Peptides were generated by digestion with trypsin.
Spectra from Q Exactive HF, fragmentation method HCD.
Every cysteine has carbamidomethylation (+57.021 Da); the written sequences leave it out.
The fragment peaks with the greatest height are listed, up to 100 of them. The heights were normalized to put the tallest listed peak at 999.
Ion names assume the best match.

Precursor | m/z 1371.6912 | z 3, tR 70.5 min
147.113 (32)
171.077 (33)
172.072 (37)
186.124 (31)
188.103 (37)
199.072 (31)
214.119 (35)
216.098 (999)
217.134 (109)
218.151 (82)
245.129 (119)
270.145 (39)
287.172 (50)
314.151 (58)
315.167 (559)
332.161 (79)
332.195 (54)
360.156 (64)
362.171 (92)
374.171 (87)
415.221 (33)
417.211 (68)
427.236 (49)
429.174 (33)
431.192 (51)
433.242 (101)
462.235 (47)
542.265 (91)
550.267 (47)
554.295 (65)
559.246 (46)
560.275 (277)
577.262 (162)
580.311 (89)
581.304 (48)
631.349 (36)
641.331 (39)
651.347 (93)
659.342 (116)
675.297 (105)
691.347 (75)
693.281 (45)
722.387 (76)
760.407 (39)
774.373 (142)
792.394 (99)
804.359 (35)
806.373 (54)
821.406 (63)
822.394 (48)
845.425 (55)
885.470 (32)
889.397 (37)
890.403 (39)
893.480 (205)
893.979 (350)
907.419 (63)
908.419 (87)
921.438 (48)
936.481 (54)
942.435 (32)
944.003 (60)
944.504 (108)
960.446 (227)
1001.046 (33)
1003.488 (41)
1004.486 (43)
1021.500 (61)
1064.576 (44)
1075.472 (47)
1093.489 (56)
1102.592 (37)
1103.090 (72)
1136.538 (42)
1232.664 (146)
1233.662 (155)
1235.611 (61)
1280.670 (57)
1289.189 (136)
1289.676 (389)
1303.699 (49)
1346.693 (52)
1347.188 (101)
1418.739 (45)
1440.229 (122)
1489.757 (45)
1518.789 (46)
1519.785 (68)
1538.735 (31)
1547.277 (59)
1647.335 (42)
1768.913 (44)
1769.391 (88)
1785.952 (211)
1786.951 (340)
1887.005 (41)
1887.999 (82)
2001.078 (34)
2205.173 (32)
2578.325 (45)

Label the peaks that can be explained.
- y_1, 147.113
- NV-28 internal, 186.124
- a_2, 188.103
- b_2-17, 199.072
- NV internal, 214.119
- b_2, 216.098
- PF-28 internal, 217.134
- y_2, 218.151
- PF internal, 245.129
- a_3, 287.172
- PFS-18 internal, 314.151
- b_3, 315.167
- PFS internal, 332.161
- y_3, 332.195
- FDP internal, 360.156
- VFD internal, 362.171
- PFE internal, 374.171
- SLDV internal, 415.221
- PFEG internal, 431.192
- y_4, 433.242
- b_4, 462.235
- PGLTNA internal, 554.295
- b_5-18, 559.246
- PFSLD internal, 560.275
- b_5, 577.262
- y_5, 580.311
- y_6, 651.347
- PFSLDV internal, 659.342
- PFEGFL internal, 691.347
- y_7, 722.387
- b_7-17, 804.359
- b_8-18, 890.403
- y_18^2, 893.480
- y_18^2+i, 893.979
- b_8, 908.419
- y_9, 936.481
- y_19^2, 944.003
- y_19^2+i, 944.504
- b_9-18, 1003.488
- b_9-17, 1004.486
- b_9, 1021.500
- y_10, 1064.576
- y_22^2, 1102.592
- y_22^2+i, 1103.090
- b_10, 1136.538
- y_12, 1232.664
- y_12+i, 1233.662
- b_11, 1235.611
- y_25-17^2, 1280.670
- y_13, 1303.699
- y_26^2, 1346.693
- y_26^2+i, 1347.188
- y_15, 1518.789
- y_15+i, 1519.785
- y_33^2, 1768.913
- y_18, 1785.952
- y_18+i, 1786.951
- y_19, 1887.005
- y_19+i, 1887.999

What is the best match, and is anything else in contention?
TNVFDPFSLDVWDPFEGFLTPGLTNAPAKDVAAFTNAK
Conf.: 0.99

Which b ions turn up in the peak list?
b2, b3, b4, b5, b8, b9, b10 and b11.

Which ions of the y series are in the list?
y1, y2, y3, y4, y5, y6, y7, y9, y10, y12, y13, y15, y18, y19, y22, y26 and y33.